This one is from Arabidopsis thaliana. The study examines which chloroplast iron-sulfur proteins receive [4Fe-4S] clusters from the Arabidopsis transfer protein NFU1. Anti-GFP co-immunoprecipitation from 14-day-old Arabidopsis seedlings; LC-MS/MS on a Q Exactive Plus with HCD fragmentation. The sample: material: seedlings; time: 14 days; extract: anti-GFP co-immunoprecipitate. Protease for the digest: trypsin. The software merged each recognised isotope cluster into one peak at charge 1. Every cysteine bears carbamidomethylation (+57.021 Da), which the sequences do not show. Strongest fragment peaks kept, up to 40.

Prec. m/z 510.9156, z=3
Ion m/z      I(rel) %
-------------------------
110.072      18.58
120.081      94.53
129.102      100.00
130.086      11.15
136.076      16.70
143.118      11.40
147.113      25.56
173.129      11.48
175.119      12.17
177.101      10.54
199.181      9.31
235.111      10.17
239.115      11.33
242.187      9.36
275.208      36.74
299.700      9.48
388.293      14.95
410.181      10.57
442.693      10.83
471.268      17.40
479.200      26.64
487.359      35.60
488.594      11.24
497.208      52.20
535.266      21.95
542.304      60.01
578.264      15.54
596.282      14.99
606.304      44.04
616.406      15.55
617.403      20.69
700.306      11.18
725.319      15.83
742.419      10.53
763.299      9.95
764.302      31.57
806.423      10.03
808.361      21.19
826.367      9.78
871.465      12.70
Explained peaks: 175.12 is y(1) +R; 535.27 is y(4) +NVM(ox); 606.30 is y(5) +A; 806.42 is y(7) +TV; 239.12 is b(2) +HT; 410.18 is b(4) +GN; 497.21 is b(5) +S; 596.28 is b(6) +V; 725.32 is b(7) +E; 826.37 is b(8) +T; 471.27 is y(4)-CH4SO; 542.30 is y(5)-CH4SO; 742.42 is y(7)-CH4SO; 871.47 is y(8)-CH4SO; 479.20 is b(5)-H2O; 578.26 is b(6)-H2O; 808.36 is b(8)-H2O; 110.07 is imm(H)
Hits:
#1 HTGNSVETVANVM(ox)R | very strong
Modifications: oxidation on M13
Molecular formula: C61H103N21O23S
Calculated monoisotopic mass: 1529.7256 Da
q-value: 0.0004
Precursor neutral mass: 1529.725 Da